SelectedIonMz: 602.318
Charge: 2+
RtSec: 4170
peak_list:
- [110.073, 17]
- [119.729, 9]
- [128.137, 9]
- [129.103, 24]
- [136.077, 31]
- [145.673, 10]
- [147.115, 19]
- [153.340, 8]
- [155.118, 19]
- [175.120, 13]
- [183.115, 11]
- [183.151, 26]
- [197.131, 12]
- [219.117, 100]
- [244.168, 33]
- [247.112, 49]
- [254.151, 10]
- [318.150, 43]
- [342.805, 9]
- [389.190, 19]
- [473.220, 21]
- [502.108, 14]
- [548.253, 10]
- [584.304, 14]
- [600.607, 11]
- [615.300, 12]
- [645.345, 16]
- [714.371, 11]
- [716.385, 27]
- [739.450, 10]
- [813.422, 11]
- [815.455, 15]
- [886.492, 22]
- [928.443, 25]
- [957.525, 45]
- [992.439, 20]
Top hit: M(+15.99)VAAVACAQVPK, high, 99%
PTMs: oxidation on M1
Chemical formula: C51H90N14O15S2
Bond coverage: 7 of 11
Species: Homo sapiens
Precursor neutral mass: 1202.621 Da
Peaks accounted for:
y1 147.115
y2 244.168
y6 645.345
y7 716.385
y8 815.455
y9 886.492
y10 957.525
b2 247.112
b3 318.150
b4 389.190
y1-18 129.103
b2-64 183.115
b3-64 254.151
a2 219.117
int VP 197.131

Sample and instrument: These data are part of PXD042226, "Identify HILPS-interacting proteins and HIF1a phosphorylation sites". The origin of the sample is Homo sapiens. Experimental condition: material: RNA pull-down eluate; treatment: bait: biotinylated antisense HILPS RNA (control). The digesting enzyme was trypsin. Instrument = Q Exactive; fragmentation = HCD.